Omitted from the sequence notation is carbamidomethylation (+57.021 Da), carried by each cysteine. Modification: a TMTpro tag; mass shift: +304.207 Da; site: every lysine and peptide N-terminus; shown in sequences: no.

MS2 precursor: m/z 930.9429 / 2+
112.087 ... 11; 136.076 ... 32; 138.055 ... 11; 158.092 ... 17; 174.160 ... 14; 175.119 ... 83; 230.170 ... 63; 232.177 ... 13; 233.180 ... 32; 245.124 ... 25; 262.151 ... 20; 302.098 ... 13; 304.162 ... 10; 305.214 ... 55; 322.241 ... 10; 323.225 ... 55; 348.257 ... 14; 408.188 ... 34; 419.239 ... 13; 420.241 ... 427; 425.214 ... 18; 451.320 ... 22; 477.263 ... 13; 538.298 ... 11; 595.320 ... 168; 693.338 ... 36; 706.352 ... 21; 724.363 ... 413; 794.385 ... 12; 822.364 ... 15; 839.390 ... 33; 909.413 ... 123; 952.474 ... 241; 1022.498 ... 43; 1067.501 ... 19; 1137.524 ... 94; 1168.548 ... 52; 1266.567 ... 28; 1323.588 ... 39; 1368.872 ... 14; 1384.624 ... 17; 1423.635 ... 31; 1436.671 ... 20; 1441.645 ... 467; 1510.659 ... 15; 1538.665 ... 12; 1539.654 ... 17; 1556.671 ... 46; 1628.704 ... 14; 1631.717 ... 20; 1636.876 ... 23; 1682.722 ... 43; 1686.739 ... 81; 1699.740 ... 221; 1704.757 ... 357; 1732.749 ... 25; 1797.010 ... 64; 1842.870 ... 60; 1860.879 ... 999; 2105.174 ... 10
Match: N(deam)GSETDIDEGLYSR
ID confidence: 99%
Formula: C71[13C]7H122N18[15N]2O32 | Monoisotopic mass: 1859.8710 Da | Share of listed intensity explained: 74% | Cleavages seen: 12 of 13 | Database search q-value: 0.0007 | Protein match: E1 ubiquitin-activating enzyme (UBA1, A0A9F5IFX0) | Organism: Python bivittatus | Neutral mass: 1859.871 Da
Assignments:
112.087 ... 11 <imm R-17>; 136.076 ... 32 <imm Y>; 138.055 ... 11 <unknown>; 158.092 ... 17 <y1-17>; 174.160 ... 14 <unknown>; 175.119 ... 83 <y1>; 230.170 ... 63 <unknown>; 232.177 ... 13 <unknown>; 233.180 ... 32 <unknown>; 245.124 ... 25 <y2-17>; 262.151 ... 20 <y2>; 302.098 ... 13 <internal DEG>; 304.162 ... 10 <unknown>; 305.214 ... 55 <cleaved tag>; 322.241 ... 10 <unknown>; 323.225 ... 55 <unknown>; 348.257 ... 14 <unknown>; 408.188 ... 34 <y3-17>; 419.239 ... 13 <unknown>; 420.241 ... 427 <b1>; 425.214 ... 18 <y3>; 451.320 ... 22 <unknown>; 477.263 ... 13 <b2>; 538.298 ... 11 <y4>; 595.320 ... 168 <y5>; 693.338 ... 36 <b4>; 706.352 ... 21 <y6-18>; 724.363 ... 413 <y6>; 794.385 ... 12 <b5>; 822.364 ... 15 <y7-17>; 839.390 ... 33 <y7>; 909.413 ... 123 <b6>; 952.474 ... 241 <y8>; 1022.498 ... 43 <b7>; 1067.501 ... 19 <y9>; 1137.524 ... 94 <b8>; 1168.548 ... 52 <y10>; 1266.567 ... 28 <b9>; 1323.588 ... 39 <b10>; 1368.872 ... 14 <unknown>; 1384.624 ... 17 <y12>; 1423.635 ... 31 <y13-18>; 1436.671 ... 20 <b11>; 1441.645 ... 467 <y13>; 1510.659 ... 15 <unknown>; 1538.665 ... 12 <unknown>; 1539.654 ... 17 <unknown>; 1556.671 ... 46 <unknown>; 1628.704 ... 14 <unknown>; 1631.717 ... 20 <unknown>; 1636.876 ... 23 <unknown>; 1682.722 ... 43 <unknown>; 1686.739 ... 81 <unknown>; 1699.740 ... 221 <unknown>; 1704.757 ... 357 <unknown>; 1732.749 ... 25 <unknown>; 1797.010 ... 64 <unknown>; 1842.870 ... 60 <unknown>; 1860.879 ... 999 <precursor>; 2105.174 ... 10 <unknown>

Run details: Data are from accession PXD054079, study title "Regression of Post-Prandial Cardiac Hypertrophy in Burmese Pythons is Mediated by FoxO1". Sample from Python bivittatus. Conditions of this sample: material: heart ventricle tissue; mixed: pooled feeding timepoints (TMT multiplex). Protein cleavage by trypsin. The instrument used was Q Exactive HF-X. Fragment m/z values are singly charged equivalents where a charge could be assigned, and as recorded otherwise.